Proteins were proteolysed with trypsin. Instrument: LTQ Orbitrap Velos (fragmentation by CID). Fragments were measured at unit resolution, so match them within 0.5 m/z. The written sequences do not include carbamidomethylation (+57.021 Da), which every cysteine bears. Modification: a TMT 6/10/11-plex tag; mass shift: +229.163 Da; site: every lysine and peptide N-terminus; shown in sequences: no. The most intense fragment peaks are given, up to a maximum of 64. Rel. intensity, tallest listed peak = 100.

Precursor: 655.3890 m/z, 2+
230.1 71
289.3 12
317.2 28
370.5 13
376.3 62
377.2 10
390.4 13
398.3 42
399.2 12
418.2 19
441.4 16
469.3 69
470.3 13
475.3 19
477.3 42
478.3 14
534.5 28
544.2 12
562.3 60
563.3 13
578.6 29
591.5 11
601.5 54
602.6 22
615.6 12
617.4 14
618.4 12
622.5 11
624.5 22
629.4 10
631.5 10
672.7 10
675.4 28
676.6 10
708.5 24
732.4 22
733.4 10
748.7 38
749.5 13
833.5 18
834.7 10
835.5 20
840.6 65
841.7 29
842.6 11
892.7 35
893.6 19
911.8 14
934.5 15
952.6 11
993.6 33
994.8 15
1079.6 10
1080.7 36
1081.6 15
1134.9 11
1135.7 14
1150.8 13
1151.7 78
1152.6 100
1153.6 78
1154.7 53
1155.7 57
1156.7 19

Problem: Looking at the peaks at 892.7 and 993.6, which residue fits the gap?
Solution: A difference of 100.9 is observed; it matches threonine (T), residue mass 101.0.

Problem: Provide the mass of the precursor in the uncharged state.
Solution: 1308.763 Da [(m/z − 1.00728) × 2].

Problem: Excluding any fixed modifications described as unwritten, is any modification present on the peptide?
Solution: No, nothing to report.

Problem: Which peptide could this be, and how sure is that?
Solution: STGSLGTTK (confidence 99%)

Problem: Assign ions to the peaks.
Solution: y1 (376.3) | y2 (477.3) | y5 (748.7) | y6 (835.5) | y7 (892.7) | y8 (993.6) | b1 (317.2) | b2 (418.2) | b3 (475.3) | b4 (562.3) | b5 (675.4) | b6 (732.4) | b7 (833.5) | b8 (934.5) | y4-H2O (617.4) | y1 13C (377.2) | y2 13C (478.3) | b4 13C (563.3) | b5 13C (676.6) | b6 13C (733.4) | y5 13C (749.5) | b7 13C (834.7) | y7 13C (893.6) | y8 13C (994.8)

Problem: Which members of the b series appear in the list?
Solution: b1, b2, b3, b4, b5, b6, b7 and b8.

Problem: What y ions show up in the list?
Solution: y1, y2, y5, y6, y7 and y8.

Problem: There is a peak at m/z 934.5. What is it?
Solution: You are looking at b8 at m/z 934.5, which corresponds to the first 8 residues (STGSLGTT), charge 1+.